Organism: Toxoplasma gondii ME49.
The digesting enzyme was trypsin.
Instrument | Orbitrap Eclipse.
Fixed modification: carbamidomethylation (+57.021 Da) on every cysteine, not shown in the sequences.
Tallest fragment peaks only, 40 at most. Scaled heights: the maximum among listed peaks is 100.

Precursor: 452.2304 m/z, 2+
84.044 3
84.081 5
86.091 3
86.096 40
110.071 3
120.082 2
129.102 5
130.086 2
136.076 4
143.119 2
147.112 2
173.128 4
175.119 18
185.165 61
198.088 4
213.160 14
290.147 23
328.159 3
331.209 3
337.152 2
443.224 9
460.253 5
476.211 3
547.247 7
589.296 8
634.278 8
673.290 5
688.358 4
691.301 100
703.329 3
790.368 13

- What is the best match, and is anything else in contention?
  LVGSAADDR
Chance of being right: 0.99

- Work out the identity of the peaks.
  y1 = 175.119; y2 = 290.147; y4 = 476.211; y5 = 547.247; y6 = 634.278; y7 = 691.301; y8 = 790.368; b2 = 213.160; y7-H2O = 673.290; y7-H2O 2+ = 337.152; a2 = 185.165; parent-H2O 2+ = 443.224; L/I immonium = 86.096

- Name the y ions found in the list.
  y1, y2, y4, y5, y6, y7 and y8.

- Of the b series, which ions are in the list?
  b2.

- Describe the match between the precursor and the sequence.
  Theoretical m/z = 452.2302, thus error = +0.5 ppm.

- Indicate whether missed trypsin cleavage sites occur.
  None.